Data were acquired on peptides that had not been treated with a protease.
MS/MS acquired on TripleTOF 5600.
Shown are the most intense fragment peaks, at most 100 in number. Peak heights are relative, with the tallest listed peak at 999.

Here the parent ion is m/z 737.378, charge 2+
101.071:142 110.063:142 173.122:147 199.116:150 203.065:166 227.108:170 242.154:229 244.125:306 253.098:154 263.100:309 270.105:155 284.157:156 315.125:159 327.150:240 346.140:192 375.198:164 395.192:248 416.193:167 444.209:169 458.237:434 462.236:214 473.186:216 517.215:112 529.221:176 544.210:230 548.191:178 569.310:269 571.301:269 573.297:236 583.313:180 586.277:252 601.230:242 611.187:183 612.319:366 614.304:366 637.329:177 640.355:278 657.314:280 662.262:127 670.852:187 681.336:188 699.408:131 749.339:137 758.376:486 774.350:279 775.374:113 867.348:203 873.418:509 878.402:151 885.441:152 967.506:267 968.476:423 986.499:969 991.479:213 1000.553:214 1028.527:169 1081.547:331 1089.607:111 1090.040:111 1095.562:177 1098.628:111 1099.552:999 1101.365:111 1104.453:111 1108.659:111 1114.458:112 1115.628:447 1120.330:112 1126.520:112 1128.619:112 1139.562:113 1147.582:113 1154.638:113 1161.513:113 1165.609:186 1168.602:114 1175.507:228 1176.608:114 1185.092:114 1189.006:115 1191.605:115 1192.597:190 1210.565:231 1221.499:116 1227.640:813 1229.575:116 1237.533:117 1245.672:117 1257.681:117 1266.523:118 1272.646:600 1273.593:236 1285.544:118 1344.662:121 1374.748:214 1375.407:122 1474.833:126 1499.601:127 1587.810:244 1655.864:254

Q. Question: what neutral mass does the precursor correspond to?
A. Applying (m/z − 1.00728) × 2 yields 1472.741 Da.

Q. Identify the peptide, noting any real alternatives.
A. KDDVAQTDLLQID
ID confidence: 0.99

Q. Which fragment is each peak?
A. Imm-Q at 101.071; b2-NH3 at 227.108; b2 at 244.125; y3 at 375.198; b4 at 458.237; b11(2+) at 614.304; b6 at 657.314; b12(2+) at 670.852; b7 at 758.376; b8 at 873.418; b9-H2O at 968.476; b9 at 986.499; b10-H2O at 1081.547; b10 at 1099.552; y10 at 1115.628; b11-NH3 at 1210.565; b11 at 1227.640

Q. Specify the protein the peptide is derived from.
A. Amino acid transporter heavy chain SLC3A2 (SLC3A2, P08195), residues 269 to 281.

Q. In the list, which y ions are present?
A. y3 and y10.